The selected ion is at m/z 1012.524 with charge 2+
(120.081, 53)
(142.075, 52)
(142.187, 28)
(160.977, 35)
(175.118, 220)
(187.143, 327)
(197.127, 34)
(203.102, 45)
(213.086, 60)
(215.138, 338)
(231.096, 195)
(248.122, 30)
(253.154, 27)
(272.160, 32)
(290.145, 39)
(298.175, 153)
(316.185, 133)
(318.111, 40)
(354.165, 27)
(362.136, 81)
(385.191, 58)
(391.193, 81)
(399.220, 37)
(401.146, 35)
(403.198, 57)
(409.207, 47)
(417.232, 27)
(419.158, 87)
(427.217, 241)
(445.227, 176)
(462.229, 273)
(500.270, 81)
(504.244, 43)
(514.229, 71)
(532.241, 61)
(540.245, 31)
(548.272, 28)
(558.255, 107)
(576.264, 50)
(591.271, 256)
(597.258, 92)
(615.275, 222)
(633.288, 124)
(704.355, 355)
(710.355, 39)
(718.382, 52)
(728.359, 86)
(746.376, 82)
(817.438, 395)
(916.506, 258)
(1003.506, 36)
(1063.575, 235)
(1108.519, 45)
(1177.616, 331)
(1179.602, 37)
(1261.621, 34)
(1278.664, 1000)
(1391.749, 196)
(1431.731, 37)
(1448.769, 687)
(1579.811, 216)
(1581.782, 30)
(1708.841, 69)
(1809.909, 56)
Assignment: TLTEMGITNFVILEATDR - almost certain, 99%
Modified residues: none
Calculated monoisotopic mass: 2023.0296 Da
Explained intensity: 89%
Cleavages seen: 16 of 17
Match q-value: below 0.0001
Explained peaks:
  120.081 imm(F)
  175.118 y1
  187.143 a2
  197.127 b2-H2O
  203.102 int TE-CO
  213.086 int TE-H2O
  215.138 b2
  231.096 int TE
  272.160 int GIT
  290.145 y2
  298.175 b3-H2O
  316.185 b3
  318.111 int EMG
  362.136 int TEM
  391.193 y3
  403.198 int MGIT
  417.232 a4
  419.158 int TEMG
  427.217 b4-H2O
  445.227 b4
  462.229 y4
  548.272 a5
  558.255 b5-H2O
  576.264 b5
  591.271 y5
  615.275 b6-H2O
  633.288 b6
  704.355 y6
  718.382 a7
  728.359 b7-H2O
  746.376 b7
  817.438 y7
  916.506 y8
  1003.506 p-H2O²⁺
  1063.575 y9
  1177.616 y10
  1278.664 y11
  1391.749 y12
  1431.731 y13-NH3
  1448.769 y13
  1579.811 y14
  1708.841 y15
  1809.909 y16

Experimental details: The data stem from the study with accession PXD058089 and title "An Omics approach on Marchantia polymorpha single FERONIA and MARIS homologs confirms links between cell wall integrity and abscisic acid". Species sampled: Marchantia polymorpha. Sample conditions: run type: fraction series; material: thallus with rhizoids; pooled conditions: Tak-1, Tak-2, Mpfer-1, Mpmri-1; extract: strong cation exchange fractionation; fraction: SCX fraction 8. Digestion enzyme: trypsin. Acquisition details: instrument Q Exactive Plus, fragmentation HCD.